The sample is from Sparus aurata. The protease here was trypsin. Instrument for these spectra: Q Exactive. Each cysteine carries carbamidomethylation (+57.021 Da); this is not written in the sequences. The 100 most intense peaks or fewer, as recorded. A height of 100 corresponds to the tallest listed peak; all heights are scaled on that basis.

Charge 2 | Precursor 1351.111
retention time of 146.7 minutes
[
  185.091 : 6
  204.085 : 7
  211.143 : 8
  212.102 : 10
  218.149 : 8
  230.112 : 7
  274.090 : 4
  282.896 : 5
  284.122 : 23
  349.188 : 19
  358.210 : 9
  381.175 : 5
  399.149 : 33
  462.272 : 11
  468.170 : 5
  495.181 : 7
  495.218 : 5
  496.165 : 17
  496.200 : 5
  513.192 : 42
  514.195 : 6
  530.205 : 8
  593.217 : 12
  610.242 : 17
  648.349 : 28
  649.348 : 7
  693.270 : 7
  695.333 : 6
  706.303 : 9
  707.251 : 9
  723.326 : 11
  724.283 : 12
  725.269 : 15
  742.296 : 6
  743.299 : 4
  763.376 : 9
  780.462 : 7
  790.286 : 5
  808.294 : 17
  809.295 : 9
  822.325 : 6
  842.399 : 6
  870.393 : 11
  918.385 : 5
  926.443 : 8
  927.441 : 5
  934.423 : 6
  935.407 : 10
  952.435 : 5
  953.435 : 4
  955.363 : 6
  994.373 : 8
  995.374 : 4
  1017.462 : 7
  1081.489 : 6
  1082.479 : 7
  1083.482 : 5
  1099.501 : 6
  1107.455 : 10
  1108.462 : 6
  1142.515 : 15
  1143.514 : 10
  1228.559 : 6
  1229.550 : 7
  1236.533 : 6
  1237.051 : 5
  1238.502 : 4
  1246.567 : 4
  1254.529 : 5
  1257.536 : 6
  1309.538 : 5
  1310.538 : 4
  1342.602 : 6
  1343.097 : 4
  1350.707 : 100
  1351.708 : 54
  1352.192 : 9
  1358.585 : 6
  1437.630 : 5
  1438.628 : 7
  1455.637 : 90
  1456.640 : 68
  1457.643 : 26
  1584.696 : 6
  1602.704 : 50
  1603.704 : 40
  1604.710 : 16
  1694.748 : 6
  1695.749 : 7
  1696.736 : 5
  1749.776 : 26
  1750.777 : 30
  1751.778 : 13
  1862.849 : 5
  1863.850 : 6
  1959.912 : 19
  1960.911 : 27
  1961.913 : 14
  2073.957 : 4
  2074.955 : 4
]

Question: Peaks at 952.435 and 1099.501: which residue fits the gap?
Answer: A difference of 147.066 is observed; it matches phenylalanine (F), residue mass 147.068.

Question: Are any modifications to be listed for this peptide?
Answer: No, nothing to report.

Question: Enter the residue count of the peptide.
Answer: Its length is 23 residues.

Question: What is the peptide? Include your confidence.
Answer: QTPADDNPIFFPTDSEYDWLMAK
Probability correct: 99%
Not ruled out: none in contention

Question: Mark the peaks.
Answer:
mz,ion
211.143,int. PI
212.102,b2-H2O
218.149,y2
230.112,b2
284.122,int. PAD
349.188,y3
358.210,int. PIF
381.175,b4-NH3
399.149,int. PADD
462.272,y4
495.218,b5-H2O
496.200,b5-NH3
513.192,int. PADDN
514.195,int. PADDN+i
530.205,int. PTDSE
610.242,b6-H2O
648.349,y5
649.348,y5+i
693.270,int. PTDSEY
724.283,b7-H2O
725.269,b7-NH3
742.296,b7
743.299,b7+i
763.376,y6
822.325,b8-NH3
926.443,y7
927.441,y7+i
934.423,b9-H2O
935.407,b9-NH3
952.435,b9
953.435,b9+i
1081.489,b10-H2O
1082.479,b10-NH3
1083.482,b10-NH3+i
1099.501,b10
1142.515,y9
1143.514,y9+i
1228.559,b11-H2O
1229.550,b11-NH3
1246.567,b11
1257.536,y10
1358.585,y11
1437.630,y12-H2O
1438.628,y12-H2O+i
1455.637,y12
1456.640,y12+i
1457.643,y12+2i
1584.696,y13-H2O
1602.704,y13
1603.704,y13+i
1604.710,y13+2i
1749.776,y14
1750.777,y14+i
1751.778,y14+2i
1862.849,y15
1863.850,y15+i
1959.912,y16
1960.911,y16+i
1961.913,y16+2i
2073.957,y17
2074.955,y17+i

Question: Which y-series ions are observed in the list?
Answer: y2, y3, y4, y5, y6, y7, y9, y10, y11, y12, y13, y14, y15, y16 and y17.

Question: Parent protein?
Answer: Arachidonate 15-lipoxygenase type B (LOC115591227, A0A671X1D3), residues 320 to 342 (not unique: other genes encoding it, 4).

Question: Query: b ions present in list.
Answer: b2, b7, b9, b10 and b11.

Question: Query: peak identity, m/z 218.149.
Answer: m/z 218.149: y2, the last 2 residues (AK), charge 1+.